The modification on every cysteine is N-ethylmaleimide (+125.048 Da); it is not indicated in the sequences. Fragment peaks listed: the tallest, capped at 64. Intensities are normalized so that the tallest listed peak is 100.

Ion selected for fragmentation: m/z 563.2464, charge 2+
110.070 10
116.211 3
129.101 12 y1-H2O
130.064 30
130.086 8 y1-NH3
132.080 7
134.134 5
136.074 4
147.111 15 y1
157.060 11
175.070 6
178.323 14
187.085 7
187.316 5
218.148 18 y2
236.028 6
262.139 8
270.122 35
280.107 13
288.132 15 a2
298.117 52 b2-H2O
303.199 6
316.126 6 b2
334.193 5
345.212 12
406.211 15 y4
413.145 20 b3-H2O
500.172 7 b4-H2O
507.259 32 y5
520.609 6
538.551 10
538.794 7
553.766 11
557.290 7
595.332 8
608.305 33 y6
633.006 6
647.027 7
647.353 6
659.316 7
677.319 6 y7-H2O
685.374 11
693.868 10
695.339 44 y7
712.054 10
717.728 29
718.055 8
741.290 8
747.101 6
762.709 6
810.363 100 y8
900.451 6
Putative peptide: EWDSTTGMAK, probability 99%
Formula: C47H72N12O18S; Precursor mass error: -2.3 ppm; Bonds covered: 7 of 9

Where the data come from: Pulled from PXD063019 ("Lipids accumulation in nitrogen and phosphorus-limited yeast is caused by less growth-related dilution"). Organisms in this study: Yarrowia lipolytica and Rhodotorula toruloides. The protease used was trypsin. Note that fragmentation was by HCD.